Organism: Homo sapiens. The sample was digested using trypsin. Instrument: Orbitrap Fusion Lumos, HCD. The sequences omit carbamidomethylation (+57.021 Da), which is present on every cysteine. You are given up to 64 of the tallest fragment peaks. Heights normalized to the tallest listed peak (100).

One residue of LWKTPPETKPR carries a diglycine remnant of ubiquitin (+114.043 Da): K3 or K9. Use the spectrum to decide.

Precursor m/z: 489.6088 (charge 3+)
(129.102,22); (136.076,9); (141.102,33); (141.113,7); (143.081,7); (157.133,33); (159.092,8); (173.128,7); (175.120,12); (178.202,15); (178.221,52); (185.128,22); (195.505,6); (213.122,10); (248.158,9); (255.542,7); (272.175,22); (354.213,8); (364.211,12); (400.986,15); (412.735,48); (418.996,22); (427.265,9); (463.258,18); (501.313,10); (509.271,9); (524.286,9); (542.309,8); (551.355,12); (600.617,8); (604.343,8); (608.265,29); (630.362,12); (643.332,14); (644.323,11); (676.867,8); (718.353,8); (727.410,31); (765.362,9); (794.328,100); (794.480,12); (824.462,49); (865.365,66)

Localized to K3: LWK(gg)TPPETKPR. The ions y7²⁺ at 412.735, y6 at 727.410 and y7 at 824.462 fit K3 and not K9.

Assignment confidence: 99%
Fragment assignments:
mz,ion
824.462,y7
412.735,y7²⁺
727.410,y6
272.175,y2
463.258,y8²⁺
364.211,y6²⁺
175.120,y1
630.362,y5
501.313,y4
159.092,immonium W
542.309,b3